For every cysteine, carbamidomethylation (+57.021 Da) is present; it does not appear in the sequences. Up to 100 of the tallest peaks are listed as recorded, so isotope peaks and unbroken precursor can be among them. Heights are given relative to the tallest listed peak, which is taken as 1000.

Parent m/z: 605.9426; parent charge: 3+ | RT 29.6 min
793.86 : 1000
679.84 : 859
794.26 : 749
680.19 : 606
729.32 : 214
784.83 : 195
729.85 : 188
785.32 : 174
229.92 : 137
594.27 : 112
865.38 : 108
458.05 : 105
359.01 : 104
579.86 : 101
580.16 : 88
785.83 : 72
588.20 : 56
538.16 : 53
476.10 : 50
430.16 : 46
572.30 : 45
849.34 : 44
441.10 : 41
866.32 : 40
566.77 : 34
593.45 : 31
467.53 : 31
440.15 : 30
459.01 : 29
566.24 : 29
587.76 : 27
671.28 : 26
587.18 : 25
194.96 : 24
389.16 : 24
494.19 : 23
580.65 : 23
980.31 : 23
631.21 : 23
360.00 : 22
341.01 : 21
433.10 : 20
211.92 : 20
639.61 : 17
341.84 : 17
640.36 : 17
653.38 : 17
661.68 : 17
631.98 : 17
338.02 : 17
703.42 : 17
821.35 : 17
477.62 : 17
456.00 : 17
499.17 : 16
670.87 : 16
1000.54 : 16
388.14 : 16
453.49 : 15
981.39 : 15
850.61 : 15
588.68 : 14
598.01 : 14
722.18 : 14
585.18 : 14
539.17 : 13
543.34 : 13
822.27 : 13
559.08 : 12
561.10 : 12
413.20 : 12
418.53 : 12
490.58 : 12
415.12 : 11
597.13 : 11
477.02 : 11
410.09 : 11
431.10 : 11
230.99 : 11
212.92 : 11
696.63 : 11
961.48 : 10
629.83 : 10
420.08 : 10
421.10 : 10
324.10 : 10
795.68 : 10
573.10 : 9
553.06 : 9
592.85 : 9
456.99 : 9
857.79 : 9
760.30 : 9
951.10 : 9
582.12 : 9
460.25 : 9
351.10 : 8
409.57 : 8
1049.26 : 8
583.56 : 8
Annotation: y7 at 865.38, y7++ at 433.10, y8 at 980.31, y10++ at 587.76, y12++ at 679.84, y13++ at 729.32, y14++ at 793.86, y15+++ at 572.30, b2 at 229.92, b3 at 359.01, b4 at 458.05, b9++ at 476.10, y14-H2O++ at 784.83, b2-H2O at 211.92, b3-H2O at 341.01, b4-H2O at 440.15, b4-NH3 at 441.10, b3 M+1 at 360.00, b4 M+1 at 459.01, y7 M+1 at 866.32, y8 M+1 at 981.39
Sequence: TQEVPSGHN(+0.98)PDDYVTR
Reliability: 0.95
Modifications: deamidation on N9; Molecular formula: C76H114N22O30; Precursor mass error: -0.6 ppm; Backbone bonds with an ion: 7 of 15; Observed mass: 1814.806 Da; Residues whose order the peaks leave open: P5-S6, G7-H8, P10-R16

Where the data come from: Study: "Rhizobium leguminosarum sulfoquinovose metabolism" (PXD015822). organism=Rhizobium cf. leguminosarum. Recorded for this sample: material: whole cell lysate; treatment: sulfoquinovose. The digest was prepared with trypsin. Instrument and fragmentation method: LTQ Orbitrap Elite, CID. The fragment scans are low resolution (about ±0.5 m/z).